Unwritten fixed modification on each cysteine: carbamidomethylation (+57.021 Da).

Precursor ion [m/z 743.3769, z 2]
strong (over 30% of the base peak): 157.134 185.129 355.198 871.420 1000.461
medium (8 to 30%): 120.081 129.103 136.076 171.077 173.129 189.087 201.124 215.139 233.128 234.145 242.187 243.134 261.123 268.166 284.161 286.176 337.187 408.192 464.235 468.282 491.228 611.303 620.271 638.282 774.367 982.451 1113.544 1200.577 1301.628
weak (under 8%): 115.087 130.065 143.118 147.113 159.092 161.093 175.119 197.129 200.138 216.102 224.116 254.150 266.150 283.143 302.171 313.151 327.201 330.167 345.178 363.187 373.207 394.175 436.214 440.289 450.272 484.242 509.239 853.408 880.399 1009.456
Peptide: ALTSIEPYFTESK (99%)
Mods: none
Elemental formula: C68H104N14O23
Precursor mass error: -0.4 ppm
Cleavages seen: 11 of 12
Neutral mass: 1484.739 Da
Ions assigned: 120.081 -> immonium F | 129.103 -> y1-H2O | 136.076 -> immonium Y | 147.113 -> y1 | 157.134 -> a2 | 161.093 -> internal TS-CO | 171.077 -> internal TS-H2O | 173.129 -> internal SI-CO | 185.129 -> b2 | 189.087 -> internal TS | 197.129 -> internal LT-H2O | 201.124 -> internal SI | 215.139 -> internal LT | 233.128 -> internal PY-CO | 234.145 -> y2 | 243.134 -> internal IE | 261.123 -> internal PY | 268.166 -> b3-H2O | 284.161 -> internal LTS-H2O | 286.176 -> b3 | 302.171 -> internal LTS | 330.167 -> internal SIE | 345.178 -> y3-H2O | 355.198 -> b4-H2O | 363.187 -> y3 | 373.207 -> b4 | 408.192 -> internal PYF | 436.214 -> y7++ | 464.235 -> y4 | 468.282 -> b5-H2O | 509.239 -> internal PYFT | 611.303 -> y5 | 638.282 -> internal PYFTE | 774.367 -> y6 | 853.408 -> y7-H2O | 871.420 -> y7 | 982.451 -> y8-H2O | 1000.461 -> y8 | 1113.544 -> y9 | 1200.577 -> y10 | 1301.628 -> y11

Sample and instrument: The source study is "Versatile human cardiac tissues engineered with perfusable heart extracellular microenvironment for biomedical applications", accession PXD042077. Sampled organism(s): Sus scrofa domesticus. Conditions of this sample: material: decellularized heart extracellular matrix hydrogel. Proteolysis was carried out with trypsin. Recorded with HCD fragmentation (instrument: Q Exactive HF).